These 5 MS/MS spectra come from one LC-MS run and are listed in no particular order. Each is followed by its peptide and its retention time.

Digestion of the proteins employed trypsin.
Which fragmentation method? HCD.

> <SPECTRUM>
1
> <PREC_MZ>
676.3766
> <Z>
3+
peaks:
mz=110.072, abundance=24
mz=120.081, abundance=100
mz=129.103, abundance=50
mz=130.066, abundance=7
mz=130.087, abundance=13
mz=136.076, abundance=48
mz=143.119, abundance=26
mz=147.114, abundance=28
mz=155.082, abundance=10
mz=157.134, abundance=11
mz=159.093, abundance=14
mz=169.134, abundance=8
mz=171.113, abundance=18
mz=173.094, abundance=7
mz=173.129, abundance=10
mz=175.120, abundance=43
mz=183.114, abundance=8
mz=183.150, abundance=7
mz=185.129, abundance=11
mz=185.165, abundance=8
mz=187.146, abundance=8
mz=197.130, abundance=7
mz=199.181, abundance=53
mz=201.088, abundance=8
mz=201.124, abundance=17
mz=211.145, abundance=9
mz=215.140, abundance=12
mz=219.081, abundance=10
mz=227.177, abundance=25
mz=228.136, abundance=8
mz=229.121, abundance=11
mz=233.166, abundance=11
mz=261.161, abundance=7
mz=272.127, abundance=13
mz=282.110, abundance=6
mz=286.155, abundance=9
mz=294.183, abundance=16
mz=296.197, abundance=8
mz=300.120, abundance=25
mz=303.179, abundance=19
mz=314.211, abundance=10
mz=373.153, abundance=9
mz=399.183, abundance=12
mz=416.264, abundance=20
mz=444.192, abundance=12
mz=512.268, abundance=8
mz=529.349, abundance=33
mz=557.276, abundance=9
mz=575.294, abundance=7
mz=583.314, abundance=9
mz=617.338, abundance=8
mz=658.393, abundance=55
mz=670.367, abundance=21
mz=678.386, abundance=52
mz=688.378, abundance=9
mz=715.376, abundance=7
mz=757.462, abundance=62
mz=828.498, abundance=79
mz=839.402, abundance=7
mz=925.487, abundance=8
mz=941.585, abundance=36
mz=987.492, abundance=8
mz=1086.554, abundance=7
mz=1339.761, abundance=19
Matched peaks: 175.120 [y1 +R], 303.179 [y2 +Q], 416.264 [y3 +L], 529.349 [y4 +L], 658.393 [y5 +E], 757.462 [y6 +V], 828.498 [y7 +A], 941.585 [y8 +L], 1339.761 [y12], 227.177 [b2 +II], 314.211 [b3 +S], 617.338 [b6 +MAT], 688.378 [b7 +A], 987.492 [b10 +PSD], 1086.554 [b11 +V], 286.155 [y2-NH3], 296.197 [b3-H2O], 199.181 [a2], 143.119 [AV-CO internal], 155.082 [AT-H2O internal], 157.134 [LA-CO internal], 171.113 [AV internal], 173.094 [AT internal], 173.129 [IS-CO internal], 183.114 [IS-H2O internal], 185.129 [LA internal], 201.124 [IS internal], 219.081 [SM internal], 229.121 [VE internal], 282.110 [PSD-H2O internal], 300.120 [PSD internal], 583.314 [PSDVLA internal]
Best candidate: IISMATAPSDVLAVELLQR
Confidence in the match: 99%
Other contenders: -
Elution time: 74.9 minutes

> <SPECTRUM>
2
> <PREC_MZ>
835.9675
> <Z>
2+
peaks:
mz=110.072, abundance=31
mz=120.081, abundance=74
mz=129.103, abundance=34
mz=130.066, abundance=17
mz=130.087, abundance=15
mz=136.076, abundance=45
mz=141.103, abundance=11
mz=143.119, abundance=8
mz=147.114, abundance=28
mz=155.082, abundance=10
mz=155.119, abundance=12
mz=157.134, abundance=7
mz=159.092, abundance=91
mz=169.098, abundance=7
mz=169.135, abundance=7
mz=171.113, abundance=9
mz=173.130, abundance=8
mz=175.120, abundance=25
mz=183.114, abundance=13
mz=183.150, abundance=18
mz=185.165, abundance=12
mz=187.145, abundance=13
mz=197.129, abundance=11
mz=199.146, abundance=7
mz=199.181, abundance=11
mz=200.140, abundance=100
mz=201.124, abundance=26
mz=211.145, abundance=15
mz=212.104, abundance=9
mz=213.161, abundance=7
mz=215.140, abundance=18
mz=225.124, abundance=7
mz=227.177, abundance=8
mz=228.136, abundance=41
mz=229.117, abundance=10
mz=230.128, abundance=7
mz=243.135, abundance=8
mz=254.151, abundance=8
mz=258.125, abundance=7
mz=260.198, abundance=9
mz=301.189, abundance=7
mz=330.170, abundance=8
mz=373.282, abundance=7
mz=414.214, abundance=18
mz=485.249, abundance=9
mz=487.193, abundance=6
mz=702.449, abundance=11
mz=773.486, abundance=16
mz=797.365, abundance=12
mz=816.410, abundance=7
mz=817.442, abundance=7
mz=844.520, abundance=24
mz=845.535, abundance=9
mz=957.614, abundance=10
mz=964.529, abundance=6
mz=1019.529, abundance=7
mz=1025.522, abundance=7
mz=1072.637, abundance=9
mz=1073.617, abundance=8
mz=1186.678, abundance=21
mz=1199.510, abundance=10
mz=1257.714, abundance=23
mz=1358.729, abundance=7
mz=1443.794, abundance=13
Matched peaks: 147.114 [y1 +K], 260.198 [y2 +L], 373.282 [y3 +L], 702.449 [y6 +SLE], 773.486 [y7 +A], 844.520 [y8 +A], 957.614 [y9 +L], 1072.637 [y10 +D], 1186.678 [y11 +N], 1257.714 [y12 +A], 1443.794 [y13 +W], 228.136 [b2 +NI], 414.214 [b3 +W], 485.249 [b4 +A], 129.103 [y1-H2O], 130.087 [y1-NH3], 200.140 [a2], 173.130 [SL-CO internal], 183.114 [SL-H2O internal], 199.181 [LL-CO internal], 201.124 [SL internal], 215.140 [LE-CO internal], 225.124 [LE-H2O internal], 227.177 [LL internal], 243.135 [LE internal], 258.125 [WA internal], 330.170 [SLE internal], 487.193 [WAND internal], 159.092 [Imm-W]
Best candidate: NIWANDLAASLELLK
Confidence in the match: 90%
Other contenders: -
Elution time: 80.3 minutes

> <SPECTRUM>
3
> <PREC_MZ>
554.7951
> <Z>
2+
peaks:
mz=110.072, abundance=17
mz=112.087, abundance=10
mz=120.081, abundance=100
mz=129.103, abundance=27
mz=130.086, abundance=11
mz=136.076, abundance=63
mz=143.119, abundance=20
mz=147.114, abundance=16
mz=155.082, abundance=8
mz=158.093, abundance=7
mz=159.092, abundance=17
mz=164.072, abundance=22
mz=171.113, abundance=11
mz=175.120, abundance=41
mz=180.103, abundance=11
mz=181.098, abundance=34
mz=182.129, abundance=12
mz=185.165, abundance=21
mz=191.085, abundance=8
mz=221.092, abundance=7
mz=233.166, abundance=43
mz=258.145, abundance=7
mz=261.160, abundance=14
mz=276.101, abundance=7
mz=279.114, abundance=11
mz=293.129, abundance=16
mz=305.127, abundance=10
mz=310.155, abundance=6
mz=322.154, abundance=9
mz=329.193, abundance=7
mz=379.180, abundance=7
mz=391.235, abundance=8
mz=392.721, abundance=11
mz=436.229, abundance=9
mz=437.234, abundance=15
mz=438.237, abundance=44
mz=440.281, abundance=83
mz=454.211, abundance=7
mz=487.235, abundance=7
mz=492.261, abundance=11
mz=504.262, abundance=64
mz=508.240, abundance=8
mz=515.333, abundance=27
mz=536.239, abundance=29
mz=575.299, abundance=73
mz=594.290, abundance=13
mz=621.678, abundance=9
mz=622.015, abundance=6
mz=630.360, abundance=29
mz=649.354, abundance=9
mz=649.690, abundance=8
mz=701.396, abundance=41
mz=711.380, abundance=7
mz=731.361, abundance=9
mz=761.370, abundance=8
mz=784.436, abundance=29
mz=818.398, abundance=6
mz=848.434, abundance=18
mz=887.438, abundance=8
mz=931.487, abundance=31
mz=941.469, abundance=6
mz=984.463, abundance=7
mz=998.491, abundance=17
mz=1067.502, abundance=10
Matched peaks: 175.120 [y1 +R], 515.333 [y5], 630.360 [y6 +N[Deamidated]], 701.396 [y7 +A], 848.434 [y8 +M[Oxidation]], 261.160 [b2 +FI], 158.093 [y1-NH3], 784.436 [y8-CH4SO], 233.166 [a2], 112.087 [Imm-R-NH3], 120.081 [Imm-F]
Best candidate: FIM[Oxidation]AN[Deamidated]GALVR
Confidence in the match: 99%
Other contenders: -
Elution time: 37.5 minutes

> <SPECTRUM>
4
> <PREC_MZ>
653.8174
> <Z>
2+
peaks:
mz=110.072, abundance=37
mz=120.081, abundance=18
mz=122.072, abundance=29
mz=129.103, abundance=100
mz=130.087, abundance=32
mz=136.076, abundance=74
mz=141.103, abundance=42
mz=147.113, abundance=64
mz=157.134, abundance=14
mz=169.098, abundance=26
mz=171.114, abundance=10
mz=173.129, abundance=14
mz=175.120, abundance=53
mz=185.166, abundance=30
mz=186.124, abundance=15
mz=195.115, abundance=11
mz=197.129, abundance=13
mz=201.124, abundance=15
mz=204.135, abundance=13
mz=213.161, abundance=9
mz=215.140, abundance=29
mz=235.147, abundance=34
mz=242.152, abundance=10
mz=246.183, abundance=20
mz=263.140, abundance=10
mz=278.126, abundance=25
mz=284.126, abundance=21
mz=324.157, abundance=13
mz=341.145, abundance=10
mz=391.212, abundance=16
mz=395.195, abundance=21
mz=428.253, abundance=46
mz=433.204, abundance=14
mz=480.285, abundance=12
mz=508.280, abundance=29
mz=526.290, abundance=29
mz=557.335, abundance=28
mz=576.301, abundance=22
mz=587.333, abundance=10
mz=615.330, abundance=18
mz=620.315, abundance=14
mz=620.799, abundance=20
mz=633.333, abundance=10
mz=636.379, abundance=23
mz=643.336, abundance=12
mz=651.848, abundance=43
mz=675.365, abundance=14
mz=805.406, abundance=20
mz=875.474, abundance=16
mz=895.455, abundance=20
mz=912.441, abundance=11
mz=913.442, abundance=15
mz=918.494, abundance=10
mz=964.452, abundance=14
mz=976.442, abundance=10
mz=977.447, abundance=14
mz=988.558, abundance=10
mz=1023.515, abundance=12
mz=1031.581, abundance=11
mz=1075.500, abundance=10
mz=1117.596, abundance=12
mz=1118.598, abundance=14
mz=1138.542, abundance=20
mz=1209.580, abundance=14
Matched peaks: 147.113 [y1 +K], 246.183 [y2 +V], 576.301 [y6], 675.365 [y7 +V], 895.455 [y9 +GY], 1023.515 [y11 +GA], 1138.542 [y12 +D], 1209.580 [y13 +A], 169.098 [b2 +PA], 284.126 [b3 +D], 341.145 [b4 +G], 129.103 [y1-H2O], 130.087 [y1-NH3], 141.103 [a2], 136.076 [Imm-Y]
Best candidate: PADGAGYVGTGDVK
Confidence in the match: 99%
Other contenders: -
Elution time: 21.9 minutes

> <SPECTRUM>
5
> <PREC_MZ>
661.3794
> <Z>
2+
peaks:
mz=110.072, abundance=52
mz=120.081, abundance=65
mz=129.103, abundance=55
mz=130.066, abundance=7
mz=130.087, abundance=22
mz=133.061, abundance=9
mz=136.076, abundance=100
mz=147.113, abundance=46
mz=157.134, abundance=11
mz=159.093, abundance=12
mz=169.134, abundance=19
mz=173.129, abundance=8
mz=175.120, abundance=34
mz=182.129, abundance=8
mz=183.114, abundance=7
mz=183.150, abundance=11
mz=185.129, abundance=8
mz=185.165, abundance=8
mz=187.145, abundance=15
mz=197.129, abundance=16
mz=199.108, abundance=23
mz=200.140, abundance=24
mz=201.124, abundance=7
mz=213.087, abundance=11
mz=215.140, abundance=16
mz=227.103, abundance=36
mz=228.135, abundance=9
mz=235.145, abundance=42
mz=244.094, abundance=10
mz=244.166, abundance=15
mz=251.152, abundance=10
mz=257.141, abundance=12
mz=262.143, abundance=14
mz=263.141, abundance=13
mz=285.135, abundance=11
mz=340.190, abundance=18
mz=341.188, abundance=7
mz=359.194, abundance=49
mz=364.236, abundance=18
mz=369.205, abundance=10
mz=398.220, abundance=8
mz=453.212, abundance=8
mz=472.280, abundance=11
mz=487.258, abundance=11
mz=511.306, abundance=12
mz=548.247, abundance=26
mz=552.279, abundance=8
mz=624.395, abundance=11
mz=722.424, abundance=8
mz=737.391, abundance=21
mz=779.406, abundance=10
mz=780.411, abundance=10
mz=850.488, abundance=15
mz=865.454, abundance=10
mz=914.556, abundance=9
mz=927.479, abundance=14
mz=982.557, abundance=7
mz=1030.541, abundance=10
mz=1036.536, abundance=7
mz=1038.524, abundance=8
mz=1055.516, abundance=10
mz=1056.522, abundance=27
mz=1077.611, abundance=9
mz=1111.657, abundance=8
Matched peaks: 147.113 [y1 +K], 262.143 [y2 +D], 359.194 [y3 +P], 472.280 [y4 +I], 722.424 [y6 +HI], 227.103 [b2 +PE], 340.190 [b3 +L], 487.258 [b4 +F], 369.205 [b6 2+ +IH], 850.488 [b7 +I], 129.103 [y1-H2O], 130.087 [y1-NH3], 341.188 [y3-H2O], 199.108 [a2], 364.236 [IHI internal], 398.220 [FIH internal], 511.306 [LFIH internal], 110.072 [Imm-H], 120.081 [Imm-F]
Best candidate: PELFIHIIPDK
Confidence in the match: 99%
Other contenders: -
Elution time: 51.9 minutes